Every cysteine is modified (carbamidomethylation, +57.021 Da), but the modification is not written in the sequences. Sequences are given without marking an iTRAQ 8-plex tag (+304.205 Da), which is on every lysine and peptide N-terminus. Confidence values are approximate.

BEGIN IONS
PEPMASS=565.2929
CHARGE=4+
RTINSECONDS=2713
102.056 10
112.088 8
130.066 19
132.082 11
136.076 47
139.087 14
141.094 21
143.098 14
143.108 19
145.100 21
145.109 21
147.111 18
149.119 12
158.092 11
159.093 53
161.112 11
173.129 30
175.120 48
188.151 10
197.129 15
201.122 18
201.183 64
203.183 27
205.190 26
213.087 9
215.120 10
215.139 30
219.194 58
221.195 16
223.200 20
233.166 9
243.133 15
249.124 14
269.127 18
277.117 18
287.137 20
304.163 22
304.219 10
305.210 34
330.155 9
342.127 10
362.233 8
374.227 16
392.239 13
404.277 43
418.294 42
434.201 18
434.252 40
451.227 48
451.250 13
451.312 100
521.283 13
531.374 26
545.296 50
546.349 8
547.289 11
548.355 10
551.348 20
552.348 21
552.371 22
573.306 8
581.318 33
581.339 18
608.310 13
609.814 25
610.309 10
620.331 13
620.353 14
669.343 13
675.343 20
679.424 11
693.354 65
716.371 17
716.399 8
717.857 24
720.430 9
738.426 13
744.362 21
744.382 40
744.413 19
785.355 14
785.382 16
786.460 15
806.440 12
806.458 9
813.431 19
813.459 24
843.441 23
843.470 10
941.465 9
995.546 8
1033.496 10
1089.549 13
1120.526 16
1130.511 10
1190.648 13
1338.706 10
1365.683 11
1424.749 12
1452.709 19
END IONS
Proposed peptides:
- SESIRPDEFSLEIFER | 0.99
Monoisotopic mass: 2257.1533 Da; Protein: 1-phosphatidylinositol 4,5-bisphosphate phosphodiesterase (PLCB3, A0ABI8ANY7); Residues: 200-215; Protein's organism: Felis catus; Observed mass: 2257.142 Da
Matched peaks: y(5) = 693.354; b(7)^2 = 545.296; y(3) = 451.227; y(1) = 175.120; tag ion = 305.210; b(8)^2 = 609.814; b(10)-18^2 = 717.857; y(2) = 304.163; y(5)-18 = 675.343; y(2)-17 = 287.137; b(10) = 1452.709; y(3)-17 = 434.201; b(2) = 521.283; b(1) = 392.239; b(3) = 608.310; y(6) = 806.440; y(1)-17 = 158.092; y(4)-17 = 547.289; b(9) = 1365.683; internal PDE = 342.127; imm(E) = 102.056; imm(R-17) = 112.088

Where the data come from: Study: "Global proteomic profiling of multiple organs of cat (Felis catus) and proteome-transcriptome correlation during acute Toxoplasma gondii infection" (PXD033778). Source organism: Felis catus. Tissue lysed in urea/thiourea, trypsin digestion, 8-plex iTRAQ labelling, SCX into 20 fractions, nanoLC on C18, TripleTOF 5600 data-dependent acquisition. Sample details: time: 7 days post-infection. The peptides come from proteins digested with trypsin. Spectra from TripleTOF 5600.